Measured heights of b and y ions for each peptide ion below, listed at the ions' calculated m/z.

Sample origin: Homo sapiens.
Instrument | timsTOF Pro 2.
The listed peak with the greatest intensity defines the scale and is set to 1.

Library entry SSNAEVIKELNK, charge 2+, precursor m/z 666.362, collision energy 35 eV
{289.114, 0.472} [b3]
{489.194, 0.549} [b5]
{588.262, 0.346} [b6]
{631.377, 0.555} [y5]
{744.461, 1.000} [y6]
{843.530, 0.242} [y7]
{972.572, 0.368} [y8]
{1043.609, 0.517} [y9]
{1071.568, 0.549} [b10]
{1185.611, 0.533} [b11]

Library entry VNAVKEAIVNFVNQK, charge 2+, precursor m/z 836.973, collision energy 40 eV
{275.171, 0.454} [y2]
{285.156, 0.667} [b3]
{384.224, 0.440} [b4]
{389.214, 0.674} [y3]
{488.283, 0.227} [y4]
{512.319, 0.326} [b5]
{641.362, 0.674} [b6]
{712.399, 0.589} [b7]
{749.394, 0.837} [y6]
{825.483, 0.646} [b8]
{848.462, 1.000} [y7]
{924.551, 0.184} [b9]
{961.547, 0.369} [y8]
{1032.584, 0.404} [y9]
{1038.594, 0.567} [b10]
{1161.626, 0.234} [y10]
{1185.663, 0.354} [b11]
{1289.721, 0.489} [y11]

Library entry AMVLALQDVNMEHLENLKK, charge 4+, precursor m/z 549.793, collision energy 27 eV
{415.237, 0.494} [b4]
{486.274, 0.500} [b5]
{571.305, 0.173} [y9^2]
{628.327, 0.711} [y10^2]
{677.861, 1.000} [y11^2]
{735.375, 0.442} [y12^2]
{799.404, 0.795} [y13^2]
{891.464, 0.897} [y15^2]

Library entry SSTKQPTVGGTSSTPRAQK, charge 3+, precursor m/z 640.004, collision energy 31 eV
{394.225, 0.559} [y7^2]
{437.741, 0.776} [y8^2]
{472.246, 0.596} [b10^2]
{516.775, 0.606} [y10^2]
{532.273, 0.782} [b5]
{545.286, 0.989} [y11^2]
{594.820, 0.537} [y12^2]
{599.362, 0.665} [y5]
{693.870, 1.000} [y14^2]
{700.410, 0.388} [y6]
{730.373, 0.479} [b7]
{757.900, 0.548} [y15^2]
{787.442, 0.452} [y7]
{821.947, 0.468} [y16^2]
{829.441, 0.378} [b8]
{872.471, 0.553} [y17^2]
{874.474, 0.697} [y8]
{886.450, 0.261} [b18^2]
{975.522, 0.207} [y9]
{1089.565, 0.431} [y11]
{1188.633, 0.261} [y12]

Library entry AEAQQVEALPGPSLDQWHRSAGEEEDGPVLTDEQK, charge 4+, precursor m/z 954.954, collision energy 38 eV
{275.171, 0.054} [y2]
{400.183, 0.500} [b4]
{528.241, 0.476} [b5]
{620.289, 0.304} [y5]
{627.310, 0.679} [b6]
{733.373, 0.577} [y6]
{756.352, 1.000} [b7]
{827.389, 0.286} [b8]
{832.441, 0.750} [y7]
{929.494, 0.202} [y8]
{940.473, 0.500} [b9]
{986.515, 0.167} [y9]
{1092.004, 0.554} [y19^2]
{1101.040, 0.702} [b20^2]
{1101.542, 0.518} [y10]
{1156.033, 0.482} [y20^2]
{1191.600, 0.143} [b12]
{1213.546, 0.518} [y21^2]
{1390.642, 0.149} [y25^2]
{1439.168, 0.542} [y26^2]